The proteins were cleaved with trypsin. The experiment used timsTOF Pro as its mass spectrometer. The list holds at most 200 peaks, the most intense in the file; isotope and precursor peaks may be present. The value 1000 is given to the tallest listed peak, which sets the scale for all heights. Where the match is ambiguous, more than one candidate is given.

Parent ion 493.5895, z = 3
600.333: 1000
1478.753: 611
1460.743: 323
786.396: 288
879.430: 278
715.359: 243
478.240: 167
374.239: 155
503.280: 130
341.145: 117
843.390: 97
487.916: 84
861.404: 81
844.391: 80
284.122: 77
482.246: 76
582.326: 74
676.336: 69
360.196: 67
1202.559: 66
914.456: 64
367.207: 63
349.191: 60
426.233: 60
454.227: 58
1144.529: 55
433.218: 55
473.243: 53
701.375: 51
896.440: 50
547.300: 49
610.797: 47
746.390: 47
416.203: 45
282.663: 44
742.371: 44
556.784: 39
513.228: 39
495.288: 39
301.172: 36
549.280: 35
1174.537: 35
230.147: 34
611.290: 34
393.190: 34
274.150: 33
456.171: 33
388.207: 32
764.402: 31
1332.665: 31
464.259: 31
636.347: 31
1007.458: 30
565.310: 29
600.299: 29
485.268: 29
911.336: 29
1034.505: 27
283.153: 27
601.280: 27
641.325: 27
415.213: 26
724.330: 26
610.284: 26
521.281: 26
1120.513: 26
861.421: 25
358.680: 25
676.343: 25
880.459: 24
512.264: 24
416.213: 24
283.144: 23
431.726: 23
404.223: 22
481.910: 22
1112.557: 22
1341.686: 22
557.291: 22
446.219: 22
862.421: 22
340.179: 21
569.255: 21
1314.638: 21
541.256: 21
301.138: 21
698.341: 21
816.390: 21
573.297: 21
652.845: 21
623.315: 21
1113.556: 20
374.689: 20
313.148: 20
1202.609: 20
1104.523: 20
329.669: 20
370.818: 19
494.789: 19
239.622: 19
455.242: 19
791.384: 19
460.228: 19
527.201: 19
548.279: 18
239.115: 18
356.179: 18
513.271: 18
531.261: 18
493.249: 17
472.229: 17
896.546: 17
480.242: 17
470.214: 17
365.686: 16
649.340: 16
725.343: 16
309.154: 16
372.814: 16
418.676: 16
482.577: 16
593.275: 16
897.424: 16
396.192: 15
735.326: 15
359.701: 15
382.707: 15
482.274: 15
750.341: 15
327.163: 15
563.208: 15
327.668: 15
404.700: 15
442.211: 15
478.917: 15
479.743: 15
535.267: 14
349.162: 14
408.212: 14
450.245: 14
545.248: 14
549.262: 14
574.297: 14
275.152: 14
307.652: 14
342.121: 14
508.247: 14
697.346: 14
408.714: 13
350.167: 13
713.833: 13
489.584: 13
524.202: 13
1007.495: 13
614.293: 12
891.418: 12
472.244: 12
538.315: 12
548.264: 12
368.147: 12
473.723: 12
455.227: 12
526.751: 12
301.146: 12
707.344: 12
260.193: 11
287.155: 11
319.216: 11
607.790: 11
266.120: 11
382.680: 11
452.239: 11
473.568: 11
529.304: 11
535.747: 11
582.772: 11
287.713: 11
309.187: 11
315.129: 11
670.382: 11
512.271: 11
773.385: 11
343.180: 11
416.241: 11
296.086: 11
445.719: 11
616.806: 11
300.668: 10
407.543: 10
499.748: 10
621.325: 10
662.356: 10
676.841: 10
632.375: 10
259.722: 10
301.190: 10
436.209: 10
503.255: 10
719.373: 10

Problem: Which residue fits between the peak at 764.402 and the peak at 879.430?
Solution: The difference is 115.028, which corresponds to aspartate (D), residue mass 115.027.

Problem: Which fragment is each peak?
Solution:
m/z 260.193: y2
m/z 374.239: y4
m/z 503.280: y5
m/z 600.333: y6
m/z 300.668: y6 2+
m/z 715.359: y7
m/z 786.396: y8
m/z 914.456: y9
m/z 508.247: y10 2+
m/z 1112.557: y11
m/z 556.784: y11 2+
m/z 1341.686: y13
m/z 239.115: b2
m/z 367.207: b3
m/z 464.259: b4
m/z 565.310: b5
m/z 283.153: b5 2+
m/z 764.402: b7
m/z 382.707: b7 2+
m/z 879.430: b8
m/z 610.284: b12 2+
m/z 1332.665: b13
m/z 697.346: y7-H2O
m/z 698.341: y7-NH3
m/z 896.440: y9-H2O
m/z 897.424: y9-NH3
m/z 499.748: y10-NH3 2+
m/z 548.264: y11-NH3 2+
m/z 547.300: b5-H2O
m/z 548.279: b5-NH3
m/z 274.150: b5-H2O 2+
m/z 676.343: b6-NH3
m/z 746.390: b7-H2O
m/z 861.421: b8-H2O
m/z 479.743: b9-H2O 2+
m/z 1144.529: b11-H2O
m/z 601.280: b12-H2O 2+
m/z 1314.638: b13-H2O
m/z 487.916: precursor-NH3 3+
m/z 1478.753: precursor
m/z 230.147: TK internal
m/z 284.122: ADP internal
m/z 309.154: PTQ-H2O internal
m/z 315.129: QAD internal
m/z 327.163: PTQ internal
m/z 341.145: PQ(+0.98)GG internal
m/z 454.227: PQ(+0.98)GGI internal
m/z 513.228: PTQAD internal
m/z 455.227: PQ(+0.98)GGI internal isotope
m/z 480.242: b9-H2O 2+ isotope
m/z 862.421: b8-H2O isotope
m/z 1113.556: y11 isotope

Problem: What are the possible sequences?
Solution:
* HTKPTQADPQ(+0.98)GGIK | 99%

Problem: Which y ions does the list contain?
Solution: y2, y4, y5, y6, y7, y8, y9, y10, y11 and y13.